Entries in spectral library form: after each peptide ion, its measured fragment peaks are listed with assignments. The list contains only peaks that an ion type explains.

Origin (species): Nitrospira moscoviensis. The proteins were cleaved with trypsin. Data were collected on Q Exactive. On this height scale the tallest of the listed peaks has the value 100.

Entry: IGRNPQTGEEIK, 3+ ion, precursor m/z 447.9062
102.055 (rel. 28) imm E
129.102 (rel. 71) y1-H2O
130.086 (rel. 57) y1-NH3
147.112 (rel. 100) y1
242.186 (rel. 13) y2-H2O
260.195 (rel. 90) y2
261.144 (rel. 26) b5-NH3++
269.658 (rel. 12) b5++
288.118 (rel. 13) int. TGE
316.112 (rel. 29) int. GEE
325.173 (rel. 13) b6-NH3++
327.213 (rel. 31) b3
328.173 (rel. 20) int. GRN
371.228 (rel. 16) y3-H2O
389.236 (rel. 11) y3
413.258 (rel. 21) a4
417.159 (rel. 37) int. TGEE
424.225 (rel. 17) b4-NH3
441.254 (rel. 91) b4
575.299 (rel. 41) y5
605.807 (rel. 15) y11-H2O++
606.305 (rel. 41) y11-NH3++
614.814 (rel. 69) y11++
666.362 (rel. 14) b6
676.348 (rel. 71) y6
787.375 (rel. 14) y7-NH3
1082.504 (rel. 12) b10
Probability correct: 0.99